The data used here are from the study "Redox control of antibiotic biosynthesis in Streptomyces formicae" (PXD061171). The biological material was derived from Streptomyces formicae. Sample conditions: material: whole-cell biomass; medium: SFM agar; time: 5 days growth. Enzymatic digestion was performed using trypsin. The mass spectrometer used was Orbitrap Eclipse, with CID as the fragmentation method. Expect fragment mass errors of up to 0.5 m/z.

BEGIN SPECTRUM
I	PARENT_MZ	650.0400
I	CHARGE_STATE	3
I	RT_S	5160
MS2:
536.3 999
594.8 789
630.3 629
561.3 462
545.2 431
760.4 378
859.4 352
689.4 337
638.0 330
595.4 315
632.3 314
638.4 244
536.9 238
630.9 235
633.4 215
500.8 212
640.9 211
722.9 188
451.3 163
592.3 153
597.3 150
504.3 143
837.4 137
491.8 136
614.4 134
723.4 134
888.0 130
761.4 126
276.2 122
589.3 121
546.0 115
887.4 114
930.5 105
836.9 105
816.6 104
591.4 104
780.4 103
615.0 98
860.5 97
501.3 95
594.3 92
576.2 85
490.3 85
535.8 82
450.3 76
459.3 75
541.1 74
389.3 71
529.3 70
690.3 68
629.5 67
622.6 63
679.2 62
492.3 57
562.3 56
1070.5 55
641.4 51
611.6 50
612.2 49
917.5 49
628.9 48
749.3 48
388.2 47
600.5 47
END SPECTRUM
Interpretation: (tmtpro)-DIALVTTAVAQGDLTR (confidence 90%)
PTMs: a TMTpro tag on the N-terminus | Intensity explained: 53% | Cleavages seen: 11 of 15 | From protein: Circadian input-output histidine kinase CikA (KY5_2675, A0A291Q895) | Residues: 247-262 | Species: Streptomyces formicae | Precursor neutral mass: 1947.098 Da | Order not shown by the fragments: D1-V5
Fragment matches:
276.2	y2+
389.3	y3+
504.3	y4+
561.3	y5+
689.4	y6+
760.4	y7+
859.4	y8+
930.5	y9+
816.6	b5+
917.5	b6+
545.2	b8++
594.8	b9++
630.3	b10++
722.9	b12++
780.4	b13++
837.4	b14++
888.0	b15++
536.3	b8-H2O++
562.3	y5+ iso1
690.3	y6+ iso1
761.4	y7+ iso1
860.5	y8+ iso1